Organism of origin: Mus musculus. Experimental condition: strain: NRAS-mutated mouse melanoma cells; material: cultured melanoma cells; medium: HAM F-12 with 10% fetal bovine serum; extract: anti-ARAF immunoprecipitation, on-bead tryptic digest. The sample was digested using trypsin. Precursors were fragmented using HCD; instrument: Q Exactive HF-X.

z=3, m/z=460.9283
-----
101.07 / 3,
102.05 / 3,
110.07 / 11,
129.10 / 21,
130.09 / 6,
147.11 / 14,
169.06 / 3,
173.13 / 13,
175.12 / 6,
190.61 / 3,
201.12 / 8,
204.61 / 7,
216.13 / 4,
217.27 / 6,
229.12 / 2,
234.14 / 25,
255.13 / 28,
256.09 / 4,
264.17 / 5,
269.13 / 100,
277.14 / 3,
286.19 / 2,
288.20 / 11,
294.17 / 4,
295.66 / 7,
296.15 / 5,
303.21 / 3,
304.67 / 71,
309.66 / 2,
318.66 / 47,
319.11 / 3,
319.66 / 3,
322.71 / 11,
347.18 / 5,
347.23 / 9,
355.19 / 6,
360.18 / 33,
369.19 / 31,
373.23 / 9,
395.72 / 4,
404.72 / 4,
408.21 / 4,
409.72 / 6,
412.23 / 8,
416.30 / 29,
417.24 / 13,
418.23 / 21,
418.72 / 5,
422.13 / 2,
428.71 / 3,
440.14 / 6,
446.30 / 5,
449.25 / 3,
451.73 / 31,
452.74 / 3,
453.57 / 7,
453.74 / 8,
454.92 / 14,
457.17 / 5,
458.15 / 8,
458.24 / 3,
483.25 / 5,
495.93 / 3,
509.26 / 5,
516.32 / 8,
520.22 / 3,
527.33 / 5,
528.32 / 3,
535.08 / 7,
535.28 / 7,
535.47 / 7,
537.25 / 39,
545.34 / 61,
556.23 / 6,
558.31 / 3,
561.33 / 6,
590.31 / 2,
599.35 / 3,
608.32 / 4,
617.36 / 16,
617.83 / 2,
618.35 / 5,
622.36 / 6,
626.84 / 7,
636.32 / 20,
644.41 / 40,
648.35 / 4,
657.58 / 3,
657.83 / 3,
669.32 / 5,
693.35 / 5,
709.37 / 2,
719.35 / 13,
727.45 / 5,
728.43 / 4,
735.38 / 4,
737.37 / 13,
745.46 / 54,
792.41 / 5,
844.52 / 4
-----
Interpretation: HRNEVTVELRK
Estimated probability: 99%
Modifications: none | Precursor error: -0.2 ppm | Cleavages seen: 10 of 10 | From protein: Importin subunit alpha-4 (Kpna3, O35344) | Protein positions: 28-38 | Observed mass: 1379.763 Da | Order not fixed by the main ion series: none
Fragment assignments: 102.05 is imm. E, 110.07 is imm. H, 129.10 is y1-H2O, 130.09 is y1-NH3, 147.11 is y1, 173.13 is int VT-CO, 201.12 is int VT, 204.61 is b3(2+), 229.12 is int EV, 264.17 is y4-H2O(2+), 269.13 is b4(2+), 277.14 is b2-NH3, 286.19 is y2-NH3, 294.17 is b2, 303.21 is y2, 309.66 is b5-H2O(2+), 318.66 is b5(2+), 322.71 is y5(2+), 360.18 is b6-H2O(2+), 369.19 is b6(2+), 373.23 is y6(2+), 408.21 is b3, 409.72 is b7-H2O(2+), 416.30 is y3, 418.72 is b7(2+), 454.92 is precursor-H2O(3+), 483.25 is b8(2+), 509.26 is a4, 520.22 is b4-NH3, 527.33 is y4-H2O, 528.32 is y4-NH3, 537.25 is b4, 545.34 is y4, 617.83 is b10(2+), 622.36 is y10(2+), 636.32 is b5, 644.41 is y5, 709.37 is a6, 719.35 is b6-H2O, 727.45 is y6-H2O, 728.43 is y6-NH3, 737.37 is b6, 745.46 is y6, 844.52 is y7
Further peaks fit a co-eluting peptide: QGSSDVISK/2 at m/z 460.74, with 234.14 is y2, 347.23 is y3, 446.30 is y4, 648.35 is y6, 792.41 is y8